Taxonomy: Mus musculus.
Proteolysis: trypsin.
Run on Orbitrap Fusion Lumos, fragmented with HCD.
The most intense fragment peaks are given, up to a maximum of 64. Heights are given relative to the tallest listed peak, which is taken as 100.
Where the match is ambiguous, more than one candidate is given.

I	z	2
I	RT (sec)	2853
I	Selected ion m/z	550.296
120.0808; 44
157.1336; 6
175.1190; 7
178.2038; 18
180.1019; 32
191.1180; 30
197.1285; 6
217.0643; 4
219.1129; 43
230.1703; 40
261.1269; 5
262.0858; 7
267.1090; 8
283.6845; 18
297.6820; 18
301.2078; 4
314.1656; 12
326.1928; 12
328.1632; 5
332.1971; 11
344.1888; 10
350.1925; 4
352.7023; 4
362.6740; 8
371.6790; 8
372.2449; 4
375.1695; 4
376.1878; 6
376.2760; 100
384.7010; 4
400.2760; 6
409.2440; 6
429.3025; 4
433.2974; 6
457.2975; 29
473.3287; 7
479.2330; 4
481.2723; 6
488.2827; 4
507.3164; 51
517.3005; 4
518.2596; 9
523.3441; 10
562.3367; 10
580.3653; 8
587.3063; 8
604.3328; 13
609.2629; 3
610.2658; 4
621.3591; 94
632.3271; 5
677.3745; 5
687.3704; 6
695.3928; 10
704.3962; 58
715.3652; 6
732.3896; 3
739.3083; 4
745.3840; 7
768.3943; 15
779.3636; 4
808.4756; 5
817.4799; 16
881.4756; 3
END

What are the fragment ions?
376.2760 → y1 +K(tmt)
507.3164 → y2 +M
621.3591 → y3 +N
768.3943 → y4 +M(ox)
384.7010 → y4(2+)
881.4756 → y5 +L
219.1129 → b2 +FA
332.1971 → b3 +L
479.2330 → b4 +M(ox)
604.3328 → y3-NH3
704.3962 → y4-CH4SO
352.7023 → y4-CH4SO(2+)
376.1878 → y4-NH3(2+)
817.4799 → y5-CH4SO
191.1180 → a2
261.1269 → internal-LM(ox)
262.0858 → internal-M(ox)N
375.1695 → internal-LM(ox)N
120.0808 → imm. F
230.1703 → tag ion

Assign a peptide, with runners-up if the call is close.
1) FALM(ox)NMK(tmt) (0.98)

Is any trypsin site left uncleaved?
Missed sites: 0.